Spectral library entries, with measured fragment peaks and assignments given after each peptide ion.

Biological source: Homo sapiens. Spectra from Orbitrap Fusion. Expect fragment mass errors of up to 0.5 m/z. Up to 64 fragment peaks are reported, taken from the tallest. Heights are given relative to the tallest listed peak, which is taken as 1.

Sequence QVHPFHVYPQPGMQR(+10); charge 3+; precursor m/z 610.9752
155.04	0.152
173.10	0.212
175.07	0.085
183.11	0.143 <b3++>
185.09	0.179 <y1>
200.16	0.133
201.09	0.263
226.14	0.240
233.15	0.192
235.08	0.091
242.14	0.110
261.13	0.090
262.11	0.244
299.69	0.148 <y5++>
330.09	0.125
347.13	0.136 <b3-H2O>
348.12	0.110
350.86	0.319
364.46	0.264
365.20	0.324 <b3>
373.72	0.136 <b6++>
382.24	0.160
400.46	0.085
412.16	0.122 <y7++ or b10+++>
414.36	0.273 <b7-H2O++>
423.29	0.088 <b7++>
481.35	0.096
501.22	0.165 <y4>
508.93	0.205
545.49	0.105
580.22	0.156 <y5-H2O>
591.26	0.086 <b5-H2O>
592.29	0.100 <b5-NH3>
598.28	1.000 <y5>
599.26	0.217 <y5 13C>
627.29	0.189
628.25	0.085
664.26	0.203
709.28	0.095 <y6-NH3>
726.33	0.126 <y6>
728.25	0.149
729.28	0.258 <b6-NH3>
730.34	0.117 <b6-NH3 13C>
746.29	0.200 <b6>
747.23	0.112 <b6 13C>
756.22	0.275
757.25	0.089
793.33	0.288
794.19	0.086
822.40	0.086
823.37	0.755 <y7>
824.30	0.296 <y7 13C>
825.19	0.101
828.34	0.107
892.40	0.207
919.37	0.285
920.37	0.106
972.45	0.099
979.49	0.117
986.40	0.277 <y8>
987.42	0.139 <y8 13C>
1021.38	0.245
1073.40	0.112
1085.51	0.124 <y9>
Conf.: high

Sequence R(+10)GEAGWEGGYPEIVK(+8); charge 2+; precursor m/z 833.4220
137.22	0.219
155.06	0.480 <y1>
185.13	0.097
199.08	0.144
213.10	0.071
227.07	0.509
228.08	0.105
236.14	0.067 <y2-H2O>
244.09	0.049
254.13	0.489 <y2>
312.15	0.119
340.17	0.235
341.07	0.068
367.18	0.180 <y3>
390.12	0.068
439.21	0.089
455.52	0.100
523.36	0.089
537.28	0.073 <b10++>
573.29	0.082
585.98	0.082 <b11++>
593.31	0.268 <y5>
594.32	0.124 <y5 13C>
636.43	0.055
650.46	0.100 <b12++>
667.35	0.093 <b6>
796.31	0.178 <b7>
797.30	0.087 <b7 13C>
824.57	0.146 <precursor-H2O++>
825.47	0.049
870.46	0.071 <y8>
910.34	0.407 <b9>
911.34	0.208 <b9 13C>
912.30	0.054
1027.39	0.058
1045.39	0.456 <a10>
1046.40	0.340
1047.42	0.070
1055.38	0.115 <b10-H2O>
1072.68	0.051
1073.41	1.000 <b10>
1074.39	0.755 <b10 13C>
1075.39	0.223
1271.46	0.209 <a12>
1272.45	0.132
1273.42	0.053
1281.41	0.059 <b12-H2O>
1282.39	0.053
1299.47	0.992 <b12>
1300.48	0.762 <b12 13C>
1301.46	0.294
1302.52	0.053
1384.55	0.126 <a13>
1385.52	0.120
1386.51	0.051
1412.58	0.254 <b13>
1413.53	0.219 <b13 13C>
1414.57	0.155
1483.55	0.129
1484.58	0.167
1485.63	0.098
1511.60	0.113 <b14>
1512.61	0.167
1513.61	0.065
Conf.: high

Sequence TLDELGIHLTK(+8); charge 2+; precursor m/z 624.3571
120.09	0.036
129.09	0.023
136.08	0.026
137.15	0.070 <y1-H2O>
142.10	0.026
143.13	0.047
155.09	0.060 <y1>
173.15	0.168
185.11	0.037
187.16	1.000 <a2>
188.13	0.089
199.11	0.028
201.12	0.066
215.15	0.158 <b2>
216.14	0.025
217.10	0.027
223.19	0.027
229.12	0.042
245.05	0.099
251.16	0.094
256.16	0.063 <y2>
308.13	0.090
312.14	0.024 <b3-H2O>
330.14	0.123 <b3>
352.22	0.031 <y3-NH3>
358.17	0.041
369.22	0.056 <y3>
393.26	0.026
395.40	0.028
413.17	0.024
415.20	0.037
421.28	0.076
459.20	0.038 <b4>
488.28	0.038 <y4-H2O>
506.34	0.178 <y4>
507.32	0.035 <y4 13C>
517.50	0.025
522.30	0.034
534.32	0.041
550.31	0.026
618.37	0.028
619.39	0.033 <y5>
637.33	0.030
658.33	0.029 <y6-H2O>
665.31	0.103
666.30	0.044
676.42	0.192 <y6>
677.40	0.050 <y6 13C>
689.39	0.024
750.41	0.030
778.39	0.083
779.41	0.042
789.48	0.128 <y7>
790.43	0.052 <y7 13C>
879.44	0.058 <b8>
880.48	0.029 <b8 13C>
900.48	0.034 <y8-H2O>
918.50	0.076 <y8>
919.52	0.074
1015.55	0.034 <y9-H2O>
1016.53	0.044 <y9-NH3>
1033.49	0.334 <y9>
1034.50	0.193 <y9 13C>
1048.47	0.057
Conf.: high

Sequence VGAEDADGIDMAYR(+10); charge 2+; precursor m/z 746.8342
129.09	0.160 <a2>
155.02	0.050
157.03	0.497 <b2>
169.11	0.069
173.09	0.097
183.12	0.173
185.07	0.191 <y1>
201.11	0.180
227.12	0.071
228.08	0.264 <b3>
229.08	0.042
244.06	0.045
245.07	0.116
247.12	0.085
248.09	0.051
249.03	0.057
258.04	0.129
286.11	0.042
294.11	0.050
298.11	0.060
312.14	0.042
316.09	0.161
329.19	0.110 <a4>
330.18	0.085
348.18	0.091 <y2>
355.14	0.058
357.16	0.088 <b4>
359.09	0.049
373.15	0.119
401.21	0.057 <y3-H2O>
419.21	0.132 <y3>
426.13	0.073
427.15	0.044
444.21	0.075 <a5>
454.14	0.080 <b5-H2O>
472.23	0.071 <b5>
549.29	0.047
550.26	0.515 <y4>
551.27	0.093 <y4 13C>
665.32	0.464 <y5>
666.28	0.108 <y5 13C>
778.37	0.126 <y6>
779.43	0.047 <y6 13C>
834.41	0.069
835.39	1.000 <y7>
836.36	0.325 <y7 13C>
932.42	0.043 <y8-H2O>
949.35	0.049
950.38	0.731 <y8>
951.36	0.342 <y8 13C>
1021.43	0.622 <y9>
1022.42	0.284 <y9 13C>
1118.48	0.057 <y10-H2O>
1135.58	0.049
1136.43	0.641 <y10>
1137.43	0.400 <y10 13C>
1247.46	0.075 <y11-H2O>
1248.42	0.056
1265.48	0.228 <y11>
1266.48	0.167 <y11 13C>
1336.50	0.069 <y12>
1337.49	0.063 <y12 13C>
1393.50	0.164 <y13>
1394.53	0.139 <y13 13C>
Conf.: high

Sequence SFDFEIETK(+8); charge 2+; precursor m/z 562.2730
110.13	0.055
120.06	0.270 <Imm-F>
121.05	0.017
136.11	0.051
137.09	0.069 <y1-H2O>
143.09	0.019
144.00	0.022
155.14	0.060 <y1>
158.96	0.014
162.06	0.078
175.10	0.019
185.15	0.023
199.16	0.019
207.10	1.000 <a2>
208.04	0.101
212.99	0.015
215.12	0.026
217.11	0.031 <b2-H2O>
225.13	0.014
227.13	0.015
235.08	0.186 <b2>
236.03	0.025
238.12	0.031 <y2-H2O>
243.10	0.035
249.11	0.017
251.13	0.016
256.12	0.168 <y2>
263.03	0.116
264.02	0.020
277.10	0.044
278.13	0.018
312.15	0.035
326.12	0.014
344.18	0.014
349.20	0.016
350.12	0.081 <b3>
351.08	0.024 <b3 13C>
354.11	0.018
367.17	0.113 <y3-H2O>
368.13	0.020
369.20	0.017
372.16	0.016
385.24	0.069 <y3>
390.14	0.019
392.12	0.144
393.12	0.039
473.23	0.017
498.27	0.093 <y4>
505.21	0.037
569.38	0.018
579.33	0.025
609.28	0.021 <y5-H2O>
627.32	0.059 <y5>
628.36	0.024 <y5 13C>
634.28	0.018
640.36	0.040
641.35	0.022
774.33	0.097 <y6>
775.30	0.050 <y6 13C>
871.41	0.022 <y7-H2O>
872.42	0.023 <y7-NH3>
888.59	0.019
889.37	0.208 <y7>
890.37	0.098 <y7 13C>
Conf.: high